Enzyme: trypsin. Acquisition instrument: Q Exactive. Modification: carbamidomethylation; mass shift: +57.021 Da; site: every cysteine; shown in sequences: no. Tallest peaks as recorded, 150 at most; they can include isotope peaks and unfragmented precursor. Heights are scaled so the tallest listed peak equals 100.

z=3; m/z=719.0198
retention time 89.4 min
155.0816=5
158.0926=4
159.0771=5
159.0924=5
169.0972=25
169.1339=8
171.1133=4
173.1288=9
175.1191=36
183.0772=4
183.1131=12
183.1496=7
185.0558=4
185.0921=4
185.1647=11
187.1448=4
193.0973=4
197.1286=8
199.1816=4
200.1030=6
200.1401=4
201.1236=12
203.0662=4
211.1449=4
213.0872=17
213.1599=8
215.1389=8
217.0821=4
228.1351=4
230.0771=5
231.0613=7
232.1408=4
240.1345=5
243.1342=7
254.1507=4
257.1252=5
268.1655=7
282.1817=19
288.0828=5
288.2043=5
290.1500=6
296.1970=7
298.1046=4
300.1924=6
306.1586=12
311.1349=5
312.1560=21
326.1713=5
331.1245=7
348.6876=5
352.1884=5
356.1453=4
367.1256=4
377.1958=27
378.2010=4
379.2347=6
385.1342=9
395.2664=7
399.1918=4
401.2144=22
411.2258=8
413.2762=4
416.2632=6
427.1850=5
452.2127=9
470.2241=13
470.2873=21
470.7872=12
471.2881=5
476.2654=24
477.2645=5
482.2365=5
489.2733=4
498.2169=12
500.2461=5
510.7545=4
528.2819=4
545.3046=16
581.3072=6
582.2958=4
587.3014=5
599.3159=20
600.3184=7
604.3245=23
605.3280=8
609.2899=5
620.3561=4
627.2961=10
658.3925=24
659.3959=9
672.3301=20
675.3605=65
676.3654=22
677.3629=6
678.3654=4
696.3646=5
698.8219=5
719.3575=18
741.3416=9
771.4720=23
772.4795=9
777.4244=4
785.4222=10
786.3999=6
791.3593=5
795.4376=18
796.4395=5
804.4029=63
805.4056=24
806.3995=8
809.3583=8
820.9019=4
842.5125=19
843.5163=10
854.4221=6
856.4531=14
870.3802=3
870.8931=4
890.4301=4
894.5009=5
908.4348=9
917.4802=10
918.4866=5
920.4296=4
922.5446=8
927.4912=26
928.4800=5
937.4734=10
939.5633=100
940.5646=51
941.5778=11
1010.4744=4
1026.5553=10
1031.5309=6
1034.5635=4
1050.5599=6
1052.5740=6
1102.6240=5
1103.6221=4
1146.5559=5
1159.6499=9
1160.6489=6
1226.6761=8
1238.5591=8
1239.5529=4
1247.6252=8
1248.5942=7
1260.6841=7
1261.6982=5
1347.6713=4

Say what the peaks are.
* 675.3605 = y6
* 804.4029 = y7
* 175.1191 = y1
* 377.1958 = y3
* 805.4056 = y7 iso1
* 476.2654 = y4
* 604.3245 = y5
* 676.3654 = y6 iso1
* 312.1560 = internal-PDV
* 282.1817 = internal-VVT-H2O
* 470.2241 = a5
* 498.2169 = b5
* 306.1586 = y2
* 627.2961 = internal-PDVVTD
* 917.4802 = y8
* 908.4348 = b9
* 385.1342 = b4
* 411.2258 = internal-PDVV
* 1238.5591 = b12
* 605.3280 = y5 iso1
* 331.1245 = internal-TDN
* 231.0613 = b2
* 268.1655 = internal-GPL
* 300.1924 = internal-VVT
* 677.3629 = y6 iso2
* 1031.5309 = y9
* 786.3999 = y7-H2O
* 1146.5559 = y10
* 791.3593 = b8-H2O
* 918.4866 = y8 iso1
* 326.1713 = internal-LPD
* 587.3014 = y5-NH3
* 288.0828 = b3
* 477.2645 = y4 iso1
* 378.2010 = y3 iso1
* 678.3654 = y6 iso3
* 203.0662 = a2
* 890.4301 = b9-H2O
* 367.1256 = b4-H2O
* 820.9019 = y15-NH3 2+
* 158.0926 = y1-NH3
* 1239.5529 = b12 iso1

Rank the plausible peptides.
DDGPLPDVVTDNLEAQVAMR, probability 99%
Apparently also in the isolation window: VTAGQAAPVVTGYPAILEQIR, charge 3, m/z 718.74; its peaks: b2 201.1236, y2 288.2043, y3 416.2632, y4 545.3046, b7 599.3159, y5 658.3925, b8 696.3646, y6 771.4720, b9 795.4376, y7 842.5125, b10 894.5009, y8 939.5633, b12 1052.5740, y9 1102.6240, y10 1159.6499